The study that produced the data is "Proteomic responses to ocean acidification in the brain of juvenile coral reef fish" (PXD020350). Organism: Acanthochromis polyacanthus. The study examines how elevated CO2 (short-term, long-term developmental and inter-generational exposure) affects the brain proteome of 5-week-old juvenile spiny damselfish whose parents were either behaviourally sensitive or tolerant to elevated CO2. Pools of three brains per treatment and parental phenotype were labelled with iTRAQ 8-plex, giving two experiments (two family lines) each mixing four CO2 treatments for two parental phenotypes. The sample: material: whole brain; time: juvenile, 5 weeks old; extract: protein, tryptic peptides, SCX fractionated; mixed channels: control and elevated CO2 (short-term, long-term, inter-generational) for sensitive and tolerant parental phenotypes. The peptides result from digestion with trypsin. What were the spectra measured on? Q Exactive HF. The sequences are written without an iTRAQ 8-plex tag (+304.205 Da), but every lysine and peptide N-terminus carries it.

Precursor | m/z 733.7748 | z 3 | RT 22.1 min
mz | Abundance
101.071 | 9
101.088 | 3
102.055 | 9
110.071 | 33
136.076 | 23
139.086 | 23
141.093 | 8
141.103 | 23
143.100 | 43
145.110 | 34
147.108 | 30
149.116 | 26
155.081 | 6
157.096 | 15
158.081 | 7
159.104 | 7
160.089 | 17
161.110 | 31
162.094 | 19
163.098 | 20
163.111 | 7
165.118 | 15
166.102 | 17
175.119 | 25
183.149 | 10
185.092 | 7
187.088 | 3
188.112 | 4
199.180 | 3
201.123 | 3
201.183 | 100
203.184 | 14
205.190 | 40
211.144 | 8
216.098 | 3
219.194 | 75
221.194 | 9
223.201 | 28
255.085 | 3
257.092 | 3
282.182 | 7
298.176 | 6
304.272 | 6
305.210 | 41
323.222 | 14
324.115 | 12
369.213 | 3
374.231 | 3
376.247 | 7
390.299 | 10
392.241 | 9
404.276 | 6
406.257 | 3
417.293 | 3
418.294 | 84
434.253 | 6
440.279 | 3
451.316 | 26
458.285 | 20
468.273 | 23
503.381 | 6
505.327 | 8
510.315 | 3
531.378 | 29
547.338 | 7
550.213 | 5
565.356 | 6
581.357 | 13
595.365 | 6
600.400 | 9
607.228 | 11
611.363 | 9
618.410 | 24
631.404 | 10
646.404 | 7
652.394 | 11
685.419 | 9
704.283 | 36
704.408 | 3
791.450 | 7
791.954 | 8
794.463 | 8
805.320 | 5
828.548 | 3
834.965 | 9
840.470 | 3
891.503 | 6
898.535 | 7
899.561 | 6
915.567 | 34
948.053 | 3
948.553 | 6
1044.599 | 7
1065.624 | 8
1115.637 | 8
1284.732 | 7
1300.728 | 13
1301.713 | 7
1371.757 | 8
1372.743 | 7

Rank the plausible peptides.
{"LISPLAGGAAEPPRNK": "secure"}

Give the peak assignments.
* 102.055 = imm E
* 282.182 = int(PLA)
* 298.176 = int(ISP)
* 305.210 = tag ion
* 369.213 = int(SPLA)
* 390.299 = a1
* 418.294 = b1
* 451.316 = y1
* 458.285 = y5(2+)
* 503.381 = a2
* 531.378 = b2
* 565.356 = y2
* 600.400 = b3-H2O
* 618.410 = b3
* 791.450 = y13(2+)
* 791.954 = y13(2+) isotope
* 828.548 = b5
* 834.965 = y14(2+)
* 891.503 = y15(2+)
* 898.535 = y5-NH3
* 915.567 = y5
* 1044.599 = y6
* 1115.637 = y7
* 1284.732 = b11
* 1300.728 = y10
* 1371.757 = y11

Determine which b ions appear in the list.
b1, b2, b3, b5 and b11.

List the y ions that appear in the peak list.
y1, y2, y5, y6, y7, y10, y11, y13, y14 and y15.